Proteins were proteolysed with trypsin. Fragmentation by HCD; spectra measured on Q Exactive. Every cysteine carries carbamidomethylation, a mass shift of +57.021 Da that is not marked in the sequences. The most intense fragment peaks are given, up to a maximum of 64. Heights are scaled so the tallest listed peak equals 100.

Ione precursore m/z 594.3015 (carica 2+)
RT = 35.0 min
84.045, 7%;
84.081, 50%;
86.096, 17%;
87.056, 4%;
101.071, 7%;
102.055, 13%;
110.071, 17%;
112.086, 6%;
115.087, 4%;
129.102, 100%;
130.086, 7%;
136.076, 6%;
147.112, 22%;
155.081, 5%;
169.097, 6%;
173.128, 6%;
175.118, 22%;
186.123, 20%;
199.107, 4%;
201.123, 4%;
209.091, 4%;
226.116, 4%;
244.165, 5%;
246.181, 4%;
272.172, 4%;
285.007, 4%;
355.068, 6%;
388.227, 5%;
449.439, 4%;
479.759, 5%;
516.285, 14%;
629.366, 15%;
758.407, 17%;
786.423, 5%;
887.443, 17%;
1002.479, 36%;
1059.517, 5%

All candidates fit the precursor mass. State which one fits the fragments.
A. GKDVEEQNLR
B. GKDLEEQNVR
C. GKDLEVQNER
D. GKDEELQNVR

Option D, GKDEELQNVR. b and y ions with a match: 4 for A, 6 for B, 4 for C and 8 for D.

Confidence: 90%
Labelled peaks:
175.12 y1
388.23 y3
516.29 y4
629.37 y5
758.41 y6
887.44 y7
1002.48 y8
186.12 b2
169.10 b2-NH3
84.05 E-H2O immonium
84.08 K-NH3 immonium
86.10 L/I immonium
87.06 N immonium
101.07 Q immonium
102.06 E immonium
112.09 R-NH3 immonium